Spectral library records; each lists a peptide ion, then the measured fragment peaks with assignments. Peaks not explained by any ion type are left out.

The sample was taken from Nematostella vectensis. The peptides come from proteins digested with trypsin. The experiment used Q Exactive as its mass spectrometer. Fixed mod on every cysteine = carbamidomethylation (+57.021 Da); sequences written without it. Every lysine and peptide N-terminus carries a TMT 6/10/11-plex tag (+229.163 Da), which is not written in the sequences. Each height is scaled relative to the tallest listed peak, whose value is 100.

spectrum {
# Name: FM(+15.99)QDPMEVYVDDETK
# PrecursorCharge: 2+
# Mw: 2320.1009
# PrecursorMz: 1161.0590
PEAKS
	136.075; 12 [immonium Y]
	230.169; 100 [cleaved tag]
	349.241; 39 [a1]
	376.274; 39 [y1]
	377.237; 20 [b1]
	460.275; 11 [b2-CH4SO]
	477.321; 21 [y2]
	606.364; 26 [y3]
	703.357; 82 [b4-CH4SO]
	721.390; 19 [y4]
	767.356; 16 [b4]
	836.414; 9 [y5]
	1098.543; 18 [y7]
	1537.712; 8 [y11-NH3]
	1554.751; 24 [y11]
}
How sure: near certain, 99%

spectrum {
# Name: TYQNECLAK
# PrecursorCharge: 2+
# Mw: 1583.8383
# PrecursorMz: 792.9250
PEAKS
	230.169; 100 [cleaved tag]
	303.221; 16 [a1]
	331.216; 43 [b1]
	376.274; 48 [y1]
	447.311; 34 [y2]
	466.284; 10 [a2]
	494.279; 23 [b2]
	560.394; 15 [y3]
	594.342; 9 [a3]
	622.336; 22 [b3]
	720.424; 25 [y4]
	736.379; 17 [b4]
	837.425; 9 [a5]
	849.466; 14 [y5]
	865.421; 23 [b5]
	963.508; 23 [y6]
	997.457; 10 [a6]
	1025.451; 25 [b6]
	1091.568; 13 [y7]
	1110.539; 8 [a7]
	1138.534; 20 [b7]
	1209.572; 20 [b8]
	1254.629; 20 [y8]
}
How sure: near certain, 99%

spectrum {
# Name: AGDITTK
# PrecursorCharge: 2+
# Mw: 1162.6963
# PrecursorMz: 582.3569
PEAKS
	230.169; 91 [cleaved tag]
	273.211; 16 [a1]
	301.206; 21 [b1]
	358.227; 8 [b2]
	376.274; 28 [y1]
	473.254; 100 [b3]
	477.322; 23 [y2]
	558.343; 3 [a4]
	573.349; 10 [p-H2O++]
	578.369; 29 [y3]
	586.338; 20 [b4]
	659.391; 3 [a5]
	669.374; 3 [b5-H2O]
	687.385; 17 [b5]
	691.452; 49 [y4]
	760.437; 3 [a6]
	770.420; 3 [b6-H2O]
	788.431; 9 [b6]
	863.500; 24 [y6]
}
How sure: near certain, 99%

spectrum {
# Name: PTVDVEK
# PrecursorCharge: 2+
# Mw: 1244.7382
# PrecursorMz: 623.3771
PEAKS
	230.169; 100 [cleaved tag]
	376.274; 32 [y1]
	428.269; 7 [b2]
	505.316; 10 [y2]
	527.337; 6 [b3]
	604.384; 17 [y3]
	614.370; 7 [p-H2O++]
	642.366; 32 [b4]
	719.411; 10 [y4]
	741.438; 11 [b5]
	870.475; 6 [b6]
}
How sure: very likely, 95%

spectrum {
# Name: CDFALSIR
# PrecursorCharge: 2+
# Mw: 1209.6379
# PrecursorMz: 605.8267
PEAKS
	112.087; 11 [immonium R-NH3]
	120.081; 25 [immonium F]
	158.092; 20 [y1-NH3]
	173.128; 20 [internal-LS-CO]
	175.118; 100 [y1]
	201.123; 14 [internal-LS]
	230.169; 43 [cleaved tag]
	271.175; 13 [y2-NH3]
	288.201; 7 [y2]
	358.207; 10 [y3-NH3]
	362.205; 9 [a1]
	375.233; 8 [y3]
	390.199; 14 [b1]
	505.226; 57 [b2]
	596.819; 14 [p-H2O++]
	652.293; 31 [b3]
	695.336; 8 [a4]
	706.422; 57 [y6]
	723.331; 71 [b4]
	821.448; 14 [y7]
	836.414; 41 [b5]
	905.436; 28 [b6-H2O]
	923.446; 33 [b6]
}
How sure: near certain, 99%